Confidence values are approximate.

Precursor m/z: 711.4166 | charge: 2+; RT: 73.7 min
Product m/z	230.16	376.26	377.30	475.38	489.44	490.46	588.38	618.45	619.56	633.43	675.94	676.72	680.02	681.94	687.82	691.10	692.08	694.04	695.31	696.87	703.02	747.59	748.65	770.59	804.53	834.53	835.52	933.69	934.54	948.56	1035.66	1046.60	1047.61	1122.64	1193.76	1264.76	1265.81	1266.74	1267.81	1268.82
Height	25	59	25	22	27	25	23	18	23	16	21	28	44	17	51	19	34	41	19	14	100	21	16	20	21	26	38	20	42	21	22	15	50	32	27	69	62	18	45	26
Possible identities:
#1 (tmt)-ASSLSEELK(tmt) (very high)
Mods: a TMT 6/10/11-plex tag on the N-terminus and a TMT 6/10/11-plex tag on K9
Share of listed intensity explained: 19%
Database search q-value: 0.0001
Precursor neutral mass: 1420.819 Da
Order taken from the database: A1-S3
Assignments:
- y1, 376.26
- y2, 489.44
- y3, 618.45
- y4, 747.59
- y5, 834.53
- b3, 475.38
- b4, 588.38
- b6, 804.53
- b8, 1046.60

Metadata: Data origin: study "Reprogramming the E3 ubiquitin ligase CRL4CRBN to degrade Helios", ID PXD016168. This one is from Homo sapiens. Proteolysis: trypsin. The fragmentation method was CID, and the measurements were made on Orbitrap Fusion Lumos. Expect fragment mass errors of up to 0.5 m/z.